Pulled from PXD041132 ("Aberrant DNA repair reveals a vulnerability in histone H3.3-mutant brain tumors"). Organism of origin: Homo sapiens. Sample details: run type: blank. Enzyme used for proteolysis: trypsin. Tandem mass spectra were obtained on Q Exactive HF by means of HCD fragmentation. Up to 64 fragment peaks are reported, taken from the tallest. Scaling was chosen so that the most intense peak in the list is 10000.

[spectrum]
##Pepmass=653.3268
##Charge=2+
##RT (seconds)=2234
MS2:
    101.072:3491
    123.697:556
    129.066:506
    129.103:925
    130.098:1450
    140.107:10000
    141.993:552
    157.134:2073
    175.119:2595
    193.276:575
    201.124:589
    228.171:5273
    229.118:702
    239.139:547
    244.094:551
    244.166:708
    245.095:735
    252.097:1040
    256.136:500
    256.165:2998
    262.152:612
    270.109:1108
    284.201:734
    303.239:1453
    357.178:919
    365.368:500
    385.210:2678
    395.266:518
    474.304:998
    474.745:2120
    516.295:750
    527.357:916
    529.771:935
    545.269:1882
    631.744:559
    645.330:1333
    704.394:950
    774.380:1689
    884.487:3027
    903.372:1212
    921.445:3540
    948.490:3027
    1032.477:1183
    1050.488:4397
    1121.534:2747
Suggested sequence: K[Propionyl]AEFEEQNVR (moderate); alternatively [Propionyl]-KAEFEEQNVR (very low)
Localization is not certain.
Observed mass: 1304.639 Da
Fragment ions, assuming the first:
mz,ion
101.072,imm Q
157.134,a1
175.119,y1
228.171,a2
239.139,b2-17
256.165,b2
385.210,b3
516.295,y4
645.330,y5
774.380,y6
921.445,y7
1032.477,b8
1050.488,y8
1121.534,y9